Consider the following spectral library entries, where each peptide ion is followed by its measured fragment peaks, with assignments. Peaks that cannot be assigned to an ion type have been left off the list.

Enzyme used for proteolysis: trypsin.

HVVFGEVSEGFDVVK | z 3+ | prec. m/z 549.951
<peaks>
- 110.071=0.28 (imm H)
- 120.081=0.17 (imm F)
- 147.113=0.20 (y1+)
- 173.128=0.18 (y3++)
- 189.087=0.17 (internal SE-CO)
- 205.097=0.05 (internal FG)
- 209.138=0.33 (a2+)
- 217.084=0.12 (internal SE)
- 237.135=0.44 (b2+)
- 246.181=0.15 (y2+)
- 318.193=0.16 (b3-H2O+)
- 320.124=0.18 (internal GFD)
- 336.207=0.24 (b3+)
- 345.250=0.10 (y3+)
- 419.191=0.12 (internal GFDV)
- 455.273=0.04 (a4+)
- 460.272=0.10 (y4+)
- 483.272=0.14 (b4+)
- 540.292=0.24 (b5+)
- 607.345=0.07 (y5+)
- 641.338=0.16 (a6+)
- 664.365=0.62 (y6+)
- 669.335=1.00 (b6+)
- 740.412=0.07 (a7+)
- 768.403=0.17 (b7+)
- 775.400=0.08 (y7-H2O+)
- 793.408=0.21 (y7+)
- 837.428=0.09 (b8-H2O+)
- 880.444=0.49 (y8+)
</peaks>
Certainty: 99%